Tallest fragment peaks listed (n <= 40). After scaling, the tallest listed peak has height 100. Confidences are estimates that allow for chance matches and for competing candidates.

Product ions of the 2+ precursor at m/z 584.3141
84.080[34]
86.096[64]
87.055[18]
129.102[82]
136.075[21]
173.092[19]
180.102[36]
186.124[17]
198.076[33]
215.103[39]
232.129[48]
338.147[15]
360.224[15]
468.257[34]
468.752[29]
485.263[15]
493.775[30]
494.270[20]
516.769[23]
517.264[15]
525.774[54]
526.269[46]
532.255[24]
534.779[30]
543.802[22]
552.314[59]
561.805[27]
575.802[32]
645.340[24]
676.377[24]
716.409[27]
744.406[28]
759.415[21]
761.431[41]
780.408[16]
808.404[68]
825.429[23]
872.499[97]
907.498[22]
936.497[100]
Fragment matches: imm(K-17) 84.08; imm(L/I) 86.10; imm(N) 87.06; imm(Y) 136.08; y2-17 215.10; y2 232.13; y3 360.22; b4-64 468.26; b7^2+ 468.75; b8-18^2+ 516.77; b8-17^2+ 517.26; b8^2+ 525.77; b4 532.26; precursor-64^2+ 552.31; precursor-17^2+ 575.80; b5 645.34; b6-64 744.41; a6 780.41; b6 808.40; b7-64 872.50; y7 907.50; b7 936.50
Best match: IM(ox)DRIYKNV (prob. 99%)
Mods: oxidation on M2
Formula: C51H86N14O15S
Explained intensity: 62%
Bond coverage: 6 of 8
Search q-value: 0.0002
Measured neutral mass: 1166.614 Da
Order not shown by the fragments: I1-M2, D3-R4

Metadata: Sample organism: Homo sapiens. Conditions of this sample: run type: fraction series; strain: SK-N-MC expressing HLA-A*02:01; material: cells; health: Ewing sarcoma; treatment: interferon gamma; dose: 100 IU/mL; time: 24 h; extract: HLA class I peptides (bb7.2 immunoprecipitation); fraction: 6. Digestion enzyme: none used. Precursors were fragmented using HCD; instrument: Orbitrap Fusion.